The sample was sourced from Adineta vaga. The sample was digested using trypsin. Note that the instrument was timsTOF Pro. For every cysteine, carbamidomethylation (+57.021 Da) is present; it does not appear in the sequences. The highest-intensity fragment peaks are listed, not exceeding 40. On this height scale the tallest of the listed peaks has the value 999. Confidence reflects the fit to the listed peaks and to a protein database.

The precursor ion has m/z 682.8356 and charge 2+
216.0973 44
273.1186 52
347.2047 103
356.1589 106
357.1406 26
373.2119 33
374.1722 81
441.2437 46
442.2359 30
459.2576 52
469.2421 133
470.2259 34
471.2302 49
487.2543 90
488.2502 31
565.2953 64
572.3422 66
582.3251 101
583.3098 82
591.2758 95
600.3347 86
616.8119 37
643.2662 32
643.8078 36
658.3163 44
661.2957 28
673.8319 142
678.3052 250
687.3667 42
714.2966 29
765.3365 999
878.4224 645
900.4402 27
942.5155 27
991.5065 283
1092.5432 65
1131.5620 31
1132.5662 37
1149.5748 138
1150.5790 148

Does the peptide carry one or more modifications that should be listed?
No.

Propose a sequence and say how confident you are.
NTGTLLSSEDATR, probability 99%

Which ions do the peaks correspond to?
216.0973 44 b2
273.1186 52 b3
347.2047 103 y3
356.1589 106 b4-H2O
357.1406 26 b4-NH3
373.2119 33 unassigned
374.1722 81 b4
441.2437 46 unassigned
442.2359 30 unassigned
459.2576 52 a5
469.2421 133 b5-H2O
470.2259 34 b5-NH3
471.2302 49 unassigned
487.2543 90 b5
488.2502 31 unassigned
565.2953 64 unassigned
572.3422 66 a6
582.3251 101 b6-H2O
583.3098 82 b6-NH3
591.2758 95 y5
600.3347 86 b6
616.8119 37 y12-H2O²⁺
643.2662 32 unassigned
643.8078 36 unassigned
658.3163 44 unassigned
661.2957 28 unassigned
673.8319 142 prec-H2O²⁺
678.3052 250 y6
687.3667 42 b7
714.2966 29 unassigned
765.3365 999 y7
878.4224 645 y8
900.4402 27 unassigned
942.5155 27 unassigned
991.5065 283 y9
1092.5432 65 y10
1131.5620 31 y11-H2O
1132.5662 37 y11-H2O 13C
1149.5748 138 y11
1150.5790 148 y11 13C